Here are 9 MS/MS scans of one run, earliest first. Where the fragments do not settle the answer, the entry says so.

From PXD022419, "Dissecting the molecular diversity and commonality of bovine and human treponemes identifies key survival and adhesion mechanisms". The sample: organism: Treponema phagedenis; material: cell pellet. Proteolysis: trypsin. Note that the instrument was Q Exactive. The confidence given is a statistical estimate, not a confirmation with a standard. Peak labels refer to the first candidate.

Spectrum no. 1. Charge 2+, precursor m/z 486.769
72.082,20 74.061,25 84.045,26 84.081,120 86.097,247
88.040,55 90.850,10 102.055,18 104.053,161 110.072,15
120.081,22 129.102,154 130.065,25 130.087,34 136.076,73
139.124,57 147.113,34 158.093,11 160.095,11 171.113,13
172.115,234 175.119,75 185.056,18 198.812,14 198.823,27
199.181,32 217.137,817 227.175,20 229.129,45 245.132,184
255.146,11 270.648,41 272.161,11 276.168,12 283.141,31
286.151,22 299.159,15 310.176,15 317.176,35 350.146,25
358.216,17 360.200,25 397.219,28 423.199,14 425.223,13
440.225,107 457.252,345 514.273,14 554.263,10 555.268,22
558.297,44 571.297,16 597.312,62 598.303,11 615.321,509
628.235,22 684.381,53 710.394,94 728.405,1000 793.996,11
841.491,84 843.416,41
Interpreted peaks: 728.41 = y8 | 217.14 = a2 | 615.32 = y7 | 457.25 = y5 | 86.10 = imm. L/I | 245.13 = b2 | 104.05 = imm. M | 440.23 = y5-NH3 | 710.39 = y8-H2O | 841.49 = y9 | 175.12 = y1 | 597.31 = y7-H2O | 229.13 = y5²⁺ | 558.30 = y6 | 270.65 = y6-H2O²⁺ | 199.18 = internal IL-CO | 283.14 = internal PGGA | 74.06 = imm. T | 360.20 = y4 | 286.15 = y3-NH3 | 227.18 = internal IL | 358.22 = b3 | 299.16 = y7-H2O²⁺ | 171.11 = internal LG | 272.16 = internal LGT | 158.09 = y1-NH3
Putative IDs:
- MILGTPGGAR: confident
Calculated monoisotopic mass: 971.5222 Da

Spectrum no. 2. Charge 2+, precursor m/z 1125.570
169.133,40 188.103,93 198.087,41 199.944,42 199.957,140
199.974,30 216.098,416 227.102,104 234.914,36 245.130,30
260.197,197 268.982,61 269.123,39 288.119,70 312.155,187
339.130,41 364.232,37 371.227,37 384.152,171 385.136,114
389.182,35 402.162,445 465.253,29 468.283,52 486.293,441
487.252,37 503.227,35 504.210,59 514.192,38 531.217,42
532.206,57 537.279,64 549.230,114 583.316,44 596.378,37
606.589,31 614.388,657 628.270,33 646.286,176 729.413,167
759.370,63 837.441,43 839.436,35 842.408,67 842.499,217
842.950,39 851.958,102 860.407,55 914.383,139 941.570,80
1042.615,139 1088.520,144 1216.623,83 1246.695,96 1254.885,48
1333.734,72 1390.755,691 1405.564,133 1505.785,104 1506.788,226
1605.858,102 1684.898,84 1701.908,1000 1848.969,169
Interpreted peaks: 614.39 = y5 | 486.29 = y4 | 842.50 = y7 | 260.20 = y2 | 729.41 = y6 | 1042.62 = y9 | 1246.70 = y11 | 941.57 = y8 | 1333.73 = y12 | 468.28 = y4-H2O | 371.23 = y3-H2O | 596.38 = y5-H2O
Putative IDs:
- NDNFPVNDSGFTVIDKPEIK picked at isotope +1: likely
- N(deam)DNFPVNDSGFTVIDKPEIK: unlikely
The 1 Da shift has two readings: isotope or deamidation.

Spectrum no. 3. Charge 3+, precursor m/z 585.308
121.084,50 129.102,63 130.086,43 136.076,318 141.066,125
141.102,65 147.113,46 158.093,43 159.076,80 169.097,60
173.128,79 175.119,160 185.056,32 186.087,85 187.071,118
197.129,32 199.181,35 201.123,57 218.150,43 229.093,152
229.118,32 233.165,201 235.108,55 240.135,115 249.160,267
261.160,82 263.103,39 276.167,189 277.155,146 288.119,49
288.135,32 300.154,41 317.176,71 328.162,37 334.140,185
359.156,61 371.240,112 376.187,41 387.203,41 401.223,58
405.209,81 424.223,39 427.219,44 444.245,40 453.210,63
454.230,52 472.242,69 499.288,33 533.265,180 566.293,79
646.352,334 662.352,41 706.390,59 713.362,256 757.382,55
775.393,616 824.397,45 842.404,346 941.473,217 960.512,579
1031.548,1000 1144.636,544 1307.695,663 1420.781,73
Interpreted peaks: 1031.55 = y8 | 1307.70 = y10 | 775.39 = y6 | 960.51 = y7 | 1144.64 = y9 | 646.35 = y5 | 136.08 = imm. Y | 249.16 = internal IY-CO | 233.17 = internal FI-CO | 276.17 = y2 | 334.14 = b3 | 533.27 = y4 | 175.12 = y1 | 277.16 = internal IY | 187.07 = b2 | 261.16 = internal FI | 405.21 = y3 | 159.08 = a2 | 1420.78 = y11 | 472.24 = y7-NH3²⁺ | 359.16 = internal QET | 757.38 = y6-H2O | 235.11 = internal DF-CO | 158.09 = y1-NH3 | 387.20 = y3-H2O | 376.19 = internal DFI | 263.10 = internal DF | 424.22 = internal FIY | 499.29 = internal LAK(cam)E
Putative IDs:
- ADFIYLAK(cam)ELQETR: probable
Calculated monoisotopic mass: 1752.9046 Da

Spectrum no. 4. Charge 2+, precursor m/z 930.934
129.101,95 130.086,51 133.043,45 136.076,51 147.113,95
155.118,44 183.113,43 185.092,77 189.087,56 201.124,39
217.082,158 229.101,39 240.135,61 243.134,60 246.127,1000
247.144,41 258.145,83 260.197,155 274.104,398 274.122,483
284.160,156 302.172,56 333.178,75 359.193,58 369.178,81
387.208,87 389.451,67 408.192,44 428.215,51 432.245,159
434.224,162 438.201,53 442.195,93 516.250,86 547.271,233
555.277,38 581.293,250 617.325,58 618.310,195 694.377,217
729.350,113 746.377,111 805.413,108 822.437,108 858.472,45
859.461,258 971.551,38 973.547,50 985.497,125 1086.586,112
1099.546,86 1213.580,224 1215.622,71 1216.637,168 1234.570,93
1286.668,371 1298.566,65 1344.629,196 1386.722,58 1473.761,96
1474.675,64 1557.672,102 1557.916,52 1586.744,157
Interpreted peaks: 246.13 = a2 | 274.12 = b2 | 581.29 = y5 | 1213.58 = y10 | 694.38 = y6 | 1344.63 = y11 | 434.22 = y4 | 1586.74 = y13 | 985.50 = y8 | 822.44 = y7 | 805.41 = y7-NH3 | 129.10 = y1-H2O | 147.11 = y1 | 387.21 = b3 | 1099.55 = y9 | 516.25 = b4 | 258.15 = y2-H2O | 333.18 = y3 | 243.13 = internal IE | 130.09 = y1-NH3 | 136.08 = imm. Y | 133.04 = a1
Putative IDs:
- C(cam)IIEMNNYQLFTGEK picked at isotope +1: probable
Calculated monoisotopic mass: 1858.8594 Da

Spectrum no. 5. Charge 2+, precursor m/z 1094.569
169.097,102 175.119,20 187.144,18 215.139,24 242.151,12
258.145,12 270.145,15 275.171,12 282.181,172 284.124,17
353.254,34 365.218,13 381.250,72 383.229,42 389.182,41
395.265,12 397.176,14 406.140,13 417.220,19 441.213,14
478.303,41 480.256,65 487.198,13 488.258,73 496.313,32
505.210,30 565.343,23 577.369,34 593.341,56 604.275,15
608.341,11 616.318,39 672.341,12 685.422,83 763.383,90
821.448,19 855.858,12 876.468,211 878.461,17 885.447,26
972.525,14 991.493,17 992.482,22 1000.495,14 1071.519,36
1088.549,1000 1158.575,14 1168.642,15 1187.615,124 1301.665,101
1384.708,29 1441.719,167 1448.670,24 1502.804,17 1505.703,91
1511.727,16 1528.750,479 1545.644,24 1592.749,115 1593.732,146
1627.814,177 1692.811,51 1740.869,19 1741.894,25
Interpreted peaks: 1088.55 = y9 | 1528.75 = y14-CH4SO | 876.47 = y7 | 1627.81 = y15-CH4SO | 282.18 = internal PAL | 1441.72 = y13-CH4SO | 1187.62 = y10 | 1592.75 = y14 | 169.10 = internal PA | 1301.67 = y11 | 1505.70 = y13 | 763.38 = y6 | 488.26 = y4 | 381.25 = internal PALV | 383.23 = b4 | 478.30 = b5-H2O | 616.32 = y5 | 1071.52 = y9-NH3 | 577.37 = b6-H2O | 496.31 = b5 | 215.14 = b2 | 175.12 = y1 | 417.22 = y3 | 187.14 = a2 | 991.49 = y8 | 270.15 = internal TPA | 406.14 = internal SGM(ox)N | 365.22 = b4-H2O
Putative IDs:
- LTPALVSGM(ox)NVPDIFQAQNR picked at isotope +1: confident
Calculated monoisotopic mass: 2186.1154 Da

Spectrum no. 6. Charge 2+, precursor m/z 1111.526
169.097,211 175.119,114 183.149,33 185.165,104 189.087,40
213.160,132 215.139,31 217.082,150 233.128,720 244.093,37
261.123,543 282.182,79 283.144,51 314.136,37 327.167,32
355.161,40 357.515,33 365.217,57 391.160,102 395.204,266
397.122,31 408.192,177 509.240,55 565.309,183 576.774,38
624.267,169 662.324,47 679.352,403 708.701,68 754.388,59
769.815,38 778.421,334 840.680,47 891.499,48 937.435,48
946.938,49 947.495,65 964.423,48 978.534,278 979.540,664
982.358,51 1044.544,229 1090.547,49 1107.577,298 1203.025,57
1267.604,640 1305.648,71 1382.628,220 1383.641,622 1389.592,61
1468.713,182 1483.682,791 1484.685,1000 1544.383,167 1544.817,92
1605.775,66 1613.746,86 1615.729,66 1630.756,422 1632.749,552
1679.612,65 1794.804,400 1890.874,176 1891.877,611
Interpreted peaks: 1484.69 = y13 isotope | 1483.68 = y13 | 979.54 = y9 isotope | 1267.60 = y11 | 1383.64 = y12 isotope | 1891.88 = y16 isotope | 1630.76 = y14 | 679.35 = y6 | 778.42 = y7 | 1107.58 = y10 | 978.53 = y9 | 395.20 = y3 | 1382.63 = y12 | 565.31 = y5 | 408.19 = internal PYF | 1890.87 = y16 | 624.27 = internal PYFTD | 217.08 = b2 | 175.12 = y1 | 509.24 = internal PYFT | 1090.55 = y10-NH3 | 891.50 = y8 | 662.32 = y6-NH3 | 189.09 = a2
Putative IDs:
- TDIPYFTDC(cam)ESLVNGLGYR picked at isotope +2: confident
Calculated monoisotopic mass: 2219.0205 Da

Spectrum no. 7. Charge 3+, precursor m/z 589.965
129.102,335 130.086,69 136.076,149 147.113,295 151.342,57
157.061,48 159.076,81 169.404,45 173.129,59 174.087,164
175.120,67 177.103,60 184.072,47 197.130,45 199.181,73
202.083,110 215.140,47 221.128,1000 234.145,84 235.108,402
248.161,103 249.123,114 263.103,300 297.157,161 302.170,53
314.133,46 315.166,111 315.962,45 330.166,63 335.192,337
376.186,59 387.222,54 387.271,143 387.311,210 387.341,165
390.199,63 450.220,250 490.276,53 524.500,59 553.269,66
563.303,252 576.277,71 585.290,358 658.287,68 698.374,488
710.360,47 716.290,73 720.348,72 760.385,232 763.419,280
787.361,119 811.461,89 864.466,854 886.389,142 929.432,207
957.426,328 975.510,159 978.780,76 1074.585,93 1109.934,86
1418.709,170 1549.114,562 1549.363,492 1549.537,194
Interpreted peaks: 221.13 = a2 | 864.47 = y8-H2O | 698.37 = y6 | 585.29 = y5 | 335.19 = y3 | 129.10 = y1-H2O | 957.43 = b10 | 147.11 = y1 | 760.39 = y15²⁺ | 929.43 = a10 | 1418.71 = y14 | 136.08 = imm. Y | 886.39 = b9 | 249.12 = b2 | 248.16 = y2 | 811.46 = y7 | 159.08 = internal TG | 716.29 = b7 | 130.09 = y1-NH3
Putative IDs:
- TFTGESAVAALLSYSTK, carrying a sodium ion in place of a proton (+21.982 Da) at an undetermined site: probable

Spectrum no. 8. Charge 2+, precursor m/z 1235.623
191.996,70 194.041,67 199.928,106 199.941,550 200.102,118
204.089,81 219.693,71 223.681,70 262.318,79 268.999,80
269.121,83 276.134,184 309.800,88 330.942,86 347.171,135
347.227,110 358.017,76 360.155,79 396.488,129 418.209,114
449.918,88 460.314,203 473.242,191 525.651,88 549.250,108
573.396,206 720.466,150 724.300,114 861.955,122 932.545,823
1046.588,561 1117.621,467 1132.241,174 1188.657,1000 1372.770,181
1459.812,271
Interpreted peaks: 1188.66 = y11 | 932.55 = y8 | 1046.59 = y9 | 1117.62 = y10 | 1459.81 = y14 | 573.40 = y5 | 460.31 = y4 | 276.13 = internal FQ | 1372.77 = y13 | 720.47 = y6 | 347.17 = internal AFQ | 200.10 = internal QA | 418.21 = internal AFQA | 347.23 = y3 | 549.25 = b5 | 360.16 = internal PDF
Putative IDs:
- MAFQASSSAESALAANPDFLLSLK picked at isotope +1: probable
Calculated monoisotopic mass: 2468.2257 Da

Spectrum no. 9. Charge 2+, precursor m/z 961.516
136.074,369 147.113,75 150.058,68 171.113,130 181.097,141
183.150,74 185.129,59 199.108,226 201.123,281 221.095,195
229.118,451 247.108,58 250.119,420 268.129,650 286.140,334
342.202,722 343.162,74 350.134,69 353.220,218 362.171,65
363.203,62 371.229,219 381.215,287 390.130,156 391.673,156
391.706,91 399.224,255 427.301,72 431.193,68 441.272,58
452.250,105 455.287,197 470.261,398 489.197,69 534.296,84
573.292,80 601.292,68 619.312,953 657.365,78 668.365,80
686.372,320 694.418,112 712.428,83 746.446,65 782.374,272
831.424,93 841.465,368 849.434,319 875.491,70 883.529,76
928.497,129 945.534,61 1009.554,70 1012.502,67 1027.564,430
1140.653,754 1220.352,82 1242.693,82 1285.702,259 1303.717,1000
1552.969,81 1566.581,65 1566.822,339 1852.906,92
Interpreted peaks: 1303.72 = b11 | 619.31 = y6 | 1140.65 = b10 | 342.20 = b3 | 268.13 = internal PTS-H2O | 229.12 = b2 | 1027.56 = b9 | 470.26 = internal PTSLA | 136.07 = imm. Y | 841.47 = b7 | 286.14 = internal PTS | 201.12 = a2 | 782.37 = y7 | 1285.70 = b11-H2O | 399.22 = internal PTSL | 199.11 = internal PT | 371.23 = internal LKE | 353.22 = internal LKE-H2O | 455.29 = b4 | 221.10 = y2 | 181.10 = internal PT-H2O | 171.11 = internal PT-CO | 928.50 = b8 | 694.42 = b6-H2O | 712.43 = b6 | 1009.55 = b9-H2O | 150.06 = y1 | 362.17 = internal YPT | 185.13 = internal LA
Putative IDs:
- DLLLKEESVLYPTSLAM: confident
Calculated monoisotopic mass: 1921.0118 Da